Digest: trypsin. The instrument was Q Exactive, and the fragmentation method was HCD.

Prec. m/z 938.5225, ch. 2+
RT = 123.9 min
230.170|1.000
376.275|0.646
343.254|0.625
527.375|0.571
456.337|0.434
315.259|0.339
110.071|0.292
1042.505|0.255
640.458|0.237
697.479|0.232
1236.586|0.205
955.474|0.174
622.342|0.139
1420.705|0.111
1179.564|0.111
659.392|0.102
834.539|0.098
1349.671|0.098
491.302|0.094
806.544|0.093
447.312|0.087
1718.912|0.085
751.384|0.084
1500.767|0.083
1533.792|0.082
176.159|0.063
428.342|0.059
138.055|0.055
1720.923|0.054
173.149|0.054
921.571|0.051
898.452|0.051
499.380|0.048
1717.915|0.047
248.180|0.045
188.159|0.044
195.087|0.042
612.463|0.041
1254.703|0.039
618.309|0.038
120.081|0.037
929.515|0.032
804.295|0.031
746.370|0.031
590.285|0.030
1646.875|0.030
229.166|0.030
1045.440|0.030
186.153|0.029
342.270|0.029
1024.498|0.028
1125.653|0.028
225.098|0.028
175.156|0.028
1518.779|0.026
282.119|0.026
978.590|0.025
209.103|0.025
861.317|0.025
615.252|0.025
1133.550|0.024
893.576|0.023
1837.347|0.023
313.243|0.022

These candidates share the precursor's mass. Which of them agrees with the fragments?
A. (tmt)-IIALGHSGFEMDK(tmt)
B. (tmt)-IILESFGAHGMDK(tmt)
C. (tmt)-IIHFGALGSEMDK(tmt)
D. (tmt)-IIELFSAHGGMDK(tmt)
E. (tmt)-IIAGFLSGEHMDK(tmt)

Answer: A
Matches among the b and y ions: 24 for A, 9 for B, 11 for C, 9 for D and 11 for E.

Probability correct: 99%
Fragment matches: 110.071 = imm(H) | 120.081 = imm(F) | 195.087 = internal GH | 225.098 = internal HS | 230.170 = tag ion | 282.119 = internal GHS | 315.259 = a1 | 343.254 = b1 | 376.275 = y1 | 428.342 = a2 | 456.337 = b2 | 491.302 = y2 | 499.380 = a3 | 527.375 = b3 | 590.285 = y8++ | 612.463 = a4 | 622.342 = y3 | 640.458 = b4 | 697.479 = b5 | 751.384 = y4 | 806.544 = a6 | 834.539 = b6 | 893.576 = a7 | 898.452 = y5 | 921.571 = b7 | 929.515 = p-H2O++ | 955.474 = y6 | 978.590 = b8 | 1024.498 = y7-H2O | 1042.505 = y7 | 1125.653 = b9 | 1179.564 = y8 | 1236.586 = y9 | 1254.703 = b10 | 1349.671 = y10 | 1420.705 = y11 | 1500.767 = b12 | 1533.792 = y12